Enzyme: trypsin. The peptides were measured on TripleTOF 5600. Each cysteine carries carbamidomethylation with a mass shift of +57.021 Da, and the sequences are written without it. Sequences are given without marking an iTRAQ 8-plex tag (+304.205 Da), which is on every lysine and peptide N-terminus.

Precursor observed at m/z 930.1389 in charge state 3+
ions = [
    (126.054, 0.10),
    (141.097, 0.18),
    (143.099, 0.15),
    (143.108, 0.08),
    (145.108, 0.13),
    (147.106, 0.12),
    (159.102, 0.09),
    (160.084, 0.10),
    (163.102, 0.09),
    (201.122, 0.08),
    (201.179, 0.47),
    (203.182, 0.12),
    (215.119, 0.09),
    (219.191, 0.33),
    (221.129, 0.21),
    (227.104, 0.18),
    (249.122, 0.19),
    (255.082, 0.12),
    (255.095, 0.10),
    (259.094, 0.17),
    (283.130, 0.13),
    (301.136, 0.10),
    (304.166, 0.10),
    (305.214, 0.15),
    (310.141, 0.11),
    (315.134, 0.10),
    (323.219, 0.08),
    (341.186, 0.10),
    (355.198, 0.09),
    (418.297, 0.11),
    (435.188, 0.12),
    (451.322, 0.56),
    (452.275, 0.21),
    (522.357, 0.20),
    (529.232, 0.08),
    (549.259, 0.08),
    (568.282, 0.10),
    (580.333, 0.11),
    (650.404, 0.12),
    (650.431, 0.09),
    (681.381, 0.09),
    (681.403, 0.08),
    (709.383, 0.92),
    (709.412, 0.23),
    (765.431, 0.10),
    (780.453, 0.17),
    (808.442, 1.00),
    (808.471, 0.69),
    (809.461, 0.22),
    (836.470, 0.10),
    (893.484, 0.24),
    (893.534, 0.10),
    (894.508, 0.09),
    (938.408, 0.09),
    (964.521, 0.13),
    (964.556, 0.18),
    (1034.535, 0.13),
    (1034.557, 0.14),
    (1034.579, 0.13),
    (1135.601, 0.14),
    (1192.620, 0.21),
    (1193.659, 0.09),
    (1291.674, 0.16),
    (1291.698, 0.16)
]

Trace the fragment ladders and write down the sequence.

Precursor: m/z 930.1389; charge: 3+; neutral mass: 2787.395 Da.

y series | from C-terminus | start H2O + H+ (19.018):
y1 451.322: +432.304 = K(+304.21)
y2 522.357: +71.035 = A
y3 650.404: +128.047 = Q
y4 765.431: +115.027 = D
y5 836.470: +71.039 = A
y6 893.484: +57.014 = G
y7 964.521: +71.037 = A
The last y ion falls 1823.88 short of MH+, which corresponds to a gap that this step does not resolve

The b series goes from the N-terminus, and its starting value is a proton (1.007):
b1 452.275: +451.268 = F with the terminal +304.21
b2 580.333: +128.058 = Q
b3 709.383: +129.050 = E
b4 808.442: +99.059 = V
b6 1034.557: +226.115 = tentatively E + P, order unknown
b7 1135.601: +101.044 = T
b8 1192.620: +57.019 = G
b9 1291.674: +99.054 = V

The complement of y 964.521 lies 533.21 from b 1291.674: a gap that this step does not resolve

The steps fix FQEV[gap 226.115]TGV[gap 533.21]AGADQAK, where a mass stands for residues that they leave open.

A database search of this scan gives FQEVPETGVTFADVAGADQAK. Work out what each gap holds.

226.115 = PE (calculated 226.095)
533.21 = TFADV (calculated 533.249)
The peptide's calculated mass is 2787.454 Da.

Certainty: almost certain, 99%
Marked peaks:
y1+ 451.322
y2+ 522.357
y3+ 650.404
y4+ 765.431
y5+ 836.470
y6+ 893.484
y7+ 964.521
b1+ 452.275
b2+ 580.333
b3+ 709.383
b4+ 808.442
b6+ 1034.557
b7+ 1135.601
b8+ 1192.620
b9+ 1291.674
a3+ 681.381
a4+ 780.453